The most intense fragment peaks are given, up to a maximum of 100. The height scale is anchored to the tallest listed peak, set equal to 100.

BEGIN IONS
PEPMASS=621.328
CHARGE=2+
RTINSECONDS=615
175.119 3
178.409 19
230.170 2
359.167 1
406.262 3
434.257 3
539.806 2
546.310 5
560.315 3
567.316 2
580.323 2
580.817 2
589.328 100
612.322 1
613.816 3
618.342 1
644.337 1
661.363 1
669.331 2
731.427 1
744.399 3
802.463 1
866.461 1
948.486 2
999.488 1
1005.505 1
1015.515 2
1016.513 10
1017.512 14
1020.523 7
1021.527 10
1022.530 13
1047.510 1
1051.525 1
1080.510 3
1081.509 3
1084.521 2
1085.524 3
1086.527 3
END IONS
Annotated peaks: p-CH4SO++ = 589.328; a1 = 406.262; y5 = 560.315; y7-CH4SO = 744.399; y1 = 175.119; b1 = 434.257; b5-CH4SO = 802.463; y6 = 661.363; b5 = 866.461; b4-CH4SO = 731.427; b3-CH4SO = 618.342; y6-NH3 = 644.337; p-H2O++ = 612.322; y3-NH3 = 359.167
Matches:
1) [TMTpro]-EM[Oxidation]TLASNR (prob. 90%)
Intensity explained: 52%
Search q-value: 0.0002
From protein: Vacuolar protein sorting-associated protein 37B (VPS37B, Q9H9H4)
Location: 46-53
Measured neutral mass: 1240.641 Da

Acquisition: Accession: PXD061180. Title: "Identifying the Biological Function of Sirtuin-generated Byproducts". Source organism: Homo sapiens. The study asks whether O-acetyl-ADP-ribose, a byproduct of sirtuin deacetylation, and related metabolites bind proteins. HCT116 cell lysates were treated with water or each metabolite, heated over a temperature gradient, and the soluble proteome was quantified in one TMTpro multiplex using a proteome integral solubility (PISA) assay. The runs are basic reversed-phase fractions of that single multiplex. Conditions of this sample: strain: HCT116; material: cell lysate; extract: soluble fraction after 48-58 °C heat gradient; multiplexed treatments: water control, O-acetyl-ADP-ribose, ADP-ribose, nicotinamide, NAD, AMP (1 mM each). Proteolysis was carried out with trypsin. Precursors were fragmented using HCD; instrument: Orbitrap Fusion Lumos.